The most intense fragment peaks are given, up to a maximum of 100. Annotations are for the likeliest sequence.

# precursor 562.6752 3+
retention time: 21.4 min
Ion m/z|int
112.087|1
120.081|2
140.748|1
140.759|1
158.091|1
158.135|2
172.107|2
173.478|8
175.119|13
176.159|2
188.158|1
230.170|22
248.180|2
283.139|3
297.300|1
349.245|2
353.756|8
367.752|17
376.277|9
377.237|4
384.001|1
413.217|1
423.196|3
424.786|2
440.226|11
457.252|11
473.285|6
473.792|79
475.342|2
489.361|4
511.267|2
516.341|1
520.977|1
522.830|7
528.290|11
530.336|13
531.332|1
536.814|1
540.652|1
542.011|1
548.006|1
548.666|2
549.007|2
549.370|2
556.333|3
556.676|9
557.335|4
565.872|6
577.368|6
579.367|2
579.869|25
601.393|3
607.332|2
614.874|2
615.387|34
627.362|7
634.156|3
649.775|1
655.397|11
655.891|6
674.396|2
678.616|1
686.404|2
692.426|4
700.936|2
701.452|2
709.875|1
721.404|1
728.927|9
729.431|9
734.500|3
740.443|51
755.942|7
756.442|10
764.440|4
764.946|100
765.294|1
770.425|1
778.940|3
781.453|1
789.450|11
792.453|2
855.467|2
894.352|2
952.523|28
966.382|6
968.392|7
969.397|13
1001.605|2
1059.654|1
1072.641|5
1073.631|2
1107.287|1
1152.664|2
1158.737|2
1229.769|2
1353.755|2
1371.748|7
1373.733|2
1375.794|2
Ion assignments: y1 175.119, y4 457.252, y5 528.290, y6 627.362, y7 740.443, y8 855.467, y9 952.523, y10++ 655.397, b1 377.237, b2 734.500, b2++ 367.752, b4++ 473.792, b5 1059.654, b5++ 530.336, b6 1158.737, b6++ 579.869, b7 1229.769, b7++ 615.387, b9++ 692.426, y1-NH3 158.091, y4-NH3 440.226, y5-NH3 511.267, a1 349.245, precursor-H2O+++ 556.676, int. PGQ 283.139, imm. R-NH3 112.087, imm. F 120.081, intact tag 230.170
ID: [TMT6plex]-FK[TMT6plex]PDLVAPGQR
Posterior probability: 0.99
Competing matches: none close
Modified residues: a TMT 6/10/11-plex tag on the N-terminus and a TMT 6/10/11-plex tag on K2; Monoisotopic mass: 1685.0030 Da; Share of listed intensity explained: 52%; Bonds covered: 9 of 10; Protein: Peptidase S8/S53 domain-containing protein (CHLRE_09g406700v5, A0A2K3DFC3); Residues the ladder does not order: P8-G9

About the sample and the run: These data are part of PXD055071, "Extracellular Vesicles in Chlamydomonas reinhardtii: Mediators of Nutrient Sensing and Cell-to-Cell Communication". The biological source of the sample is Chlamydomonas reinhardtii. Sample details: material: extracellular vesicles from culture medium. Digestion enzyme: trypsin. Fragmentation: HCD; instrument: Orbitrap Fusion.